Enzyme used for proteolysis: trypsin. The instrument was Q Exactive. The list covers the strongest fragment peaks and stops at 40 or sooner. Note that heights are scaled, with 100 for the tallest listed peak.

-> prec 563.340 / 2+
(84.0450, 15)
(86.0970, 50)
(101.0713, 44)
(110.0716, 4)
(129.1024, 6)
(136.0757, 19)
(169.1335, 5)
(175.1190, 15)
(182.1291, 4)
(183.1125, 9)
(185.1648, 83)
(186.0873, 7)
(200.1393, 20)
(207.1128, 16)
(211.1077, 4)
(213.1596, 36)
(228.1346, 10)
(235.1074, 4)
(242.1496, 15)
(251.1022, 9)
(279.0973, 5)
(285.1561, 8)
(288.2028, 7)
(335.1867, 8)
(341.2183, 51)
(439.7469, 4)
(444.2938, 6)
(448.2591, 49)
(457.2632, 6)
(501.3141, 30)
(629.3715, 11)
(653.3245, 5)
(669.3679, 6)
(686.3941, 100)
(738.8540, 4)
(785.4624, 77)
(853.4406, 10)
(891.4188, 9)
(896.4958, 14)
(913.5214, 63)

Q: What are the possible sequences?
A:
* VIQVGQGGVIR (confidence 0.99)

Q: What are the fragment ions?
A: 84.0450 [imm(Q-NH3)]; 86.0970 [imm(L/I)]; 101.0713 [imm(Q)]; 175.1190 [y1]; 185.1648 [a2]; 186.0873 [int GQ]; 200.1393 [int QV-CO]; 213.1596 [b2]; 228.1346 [int QV]; 242.1496 [int IQ]; 285.1561 [int QVG]; 288.2028 [y2]; 335.1867 [y7-NH3^2]; 341.2183 [b3]; 444.2938 [y4]; 457.2632 [y9^2]; 501.3141 [y5]; 629.3715 [y6]; 669.3679 [y7-NH3]; 686.3941 [y7]; 785.4624 [y8]; 896.4958 [y9-NH3]; 913.5214 [y9]

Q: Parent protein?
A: Polymer-forming cytoskeletal protein (F7D13_05265, A0ABX6EFC6, Methylocystis rosea), residues 48 to 58 (not unique: other genes encoding it, 1).

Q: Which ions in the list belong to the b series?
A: b2 and b3.

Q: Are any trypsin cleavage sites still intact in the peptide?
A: Missed cleavages: none.

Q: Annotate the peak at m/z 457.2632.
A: For m/z 457.2632, the assignment is y9^2: the last 9 residues (QVGQGGVIR), charge 2+.